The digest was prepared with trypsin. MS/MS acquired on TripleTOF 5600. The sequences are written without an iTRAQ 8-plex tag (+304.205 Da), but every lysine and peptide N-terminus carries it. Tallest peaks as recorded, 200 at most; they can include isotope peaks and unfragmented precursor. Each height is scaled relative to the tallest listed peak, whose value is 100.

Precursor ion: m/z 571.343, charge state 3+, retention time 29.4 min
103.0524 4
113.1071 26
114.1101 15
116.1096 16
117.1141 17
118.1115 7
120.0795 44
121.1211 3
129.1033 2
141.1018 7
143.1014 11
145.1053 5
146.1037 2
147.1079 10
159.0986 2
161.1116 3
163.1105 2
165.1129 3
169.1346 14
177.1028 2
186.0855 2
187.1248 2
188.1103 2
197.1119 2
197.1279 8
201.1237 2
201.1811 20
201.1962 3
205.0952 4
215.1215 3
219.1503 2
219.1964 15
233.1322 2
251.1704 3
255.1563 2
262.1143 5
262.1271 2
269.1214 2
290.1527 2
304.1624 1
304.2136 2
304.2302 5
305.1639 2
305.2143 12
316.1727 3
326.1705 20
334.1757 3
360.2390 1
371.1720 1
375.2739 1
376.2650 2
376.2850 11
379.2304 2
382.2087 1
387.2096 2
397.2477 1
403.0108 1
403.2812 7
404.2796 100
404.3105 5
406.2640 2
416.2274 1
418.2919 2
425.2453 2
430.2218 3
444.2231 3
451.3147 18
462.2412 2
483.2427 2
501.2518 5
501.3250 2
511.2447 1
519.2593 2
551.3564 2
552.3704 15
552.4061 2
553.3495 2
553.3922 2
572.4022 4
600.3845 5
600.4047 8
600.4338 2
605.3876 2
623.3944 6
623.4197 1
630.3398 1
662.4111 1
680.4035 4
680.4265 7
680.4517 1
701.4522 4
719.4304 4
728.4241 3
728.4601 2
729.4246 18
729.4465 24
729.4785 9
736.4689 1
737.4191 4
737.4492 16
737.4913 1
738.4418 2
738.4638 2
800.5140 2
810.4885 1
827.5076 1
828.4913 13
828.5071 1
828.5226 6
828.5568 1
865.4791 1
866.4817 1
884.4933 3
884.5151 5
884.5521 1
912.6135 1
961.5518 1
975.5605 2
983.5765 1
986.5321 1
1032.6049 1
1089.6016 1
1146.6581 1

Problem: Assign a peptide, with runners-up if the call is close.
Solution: VPVEVFGGATK
Conf.: almost certain, 99%

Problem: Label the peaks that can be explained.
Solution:
- 404.2796: b1
- 113.1071: reporter
- 729.4465: b4
- 326.1705: int PVE
- 451.3147: y1
- 117.1141: reporter
- 737.4492: y5
- 116.1096: reporter
- 114.1101: reporter
- 552.3704: y2
- 169.1346: int PV-28
- 305.2143: tag ion
- 376.2850: a1
- 600.4047: b3
- 197.1279: int PV
- 118.1115: reporter
- 680.4265: y4
- 828.5226: b5
- 623.3944: y3
- 262.1143: int FGG
- 884.5151: y6
- 719.4304: y5-18
- 205.0952: int FG
- 701.4522: a4
- 121.1211: reporter
- 177.1028: int FG-28
- 738.4638: y5 isotope
- 501.3250: b2
- 800.5140: a5
- 425.2453: int PVEV
- 738.4418: y5 isotope
- 975.5605: b6
- 605.3876: y3-18
- 186.0855: int GGA
- 304.1624: int VFG
- 662.4111: y4-18
- 983.5765: y7
- 866.4817: y6-18
- 1089.6016: b8
- 810.4885: b5-18
- 1032.6049: b7

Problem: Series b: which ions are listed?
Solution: b1, b2, b3, b4, b5, b6, b7 and b8.

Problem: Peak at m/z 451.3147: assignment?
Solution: Identity of m/z 451.3147: y1 - the last residue (K), charge 1+.

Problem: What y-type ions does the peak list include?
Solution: y1, y2, y3, y4, y5, y6 and y7.